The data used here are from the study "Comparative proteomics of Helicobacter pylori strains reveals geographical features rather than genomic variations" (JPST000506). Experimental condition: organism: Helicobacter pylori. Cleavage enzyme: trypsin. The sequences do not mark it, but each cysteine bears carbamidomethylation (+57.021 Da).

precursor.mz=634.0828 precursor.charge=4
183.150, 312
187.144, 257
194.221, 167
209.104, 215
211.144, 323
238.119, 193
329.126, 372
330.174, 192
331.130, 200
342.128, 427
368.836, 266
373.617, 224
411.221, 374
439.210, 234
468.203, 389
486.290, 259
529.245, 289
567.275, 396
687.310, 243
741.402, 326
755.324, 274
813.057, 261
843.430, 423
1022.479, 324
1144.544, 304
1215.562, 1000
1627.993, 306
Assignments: 183.150: a2, 211.144: b2, 329.126: int(PAC), 331.130: int(NDT), 411.221: y3, 529.245: int(PACTV), 741.402: b7, 755.324: y6, 1144.544: y10, 1215.562: y11
Sequences that fit:
1) IPACTVVLTILHAGGKFDNDTYK (90%)
Elemental formula: C114H181N29O34S | Precursor error: -1.0 ppm | Protein: DNA gyrase subunit B (gyrB, P55992) | Residues: 86-108 | Stretches of unproven order: I1-P2, A3-V7, L8-H12, G14-F17, D18-D20, T21-K23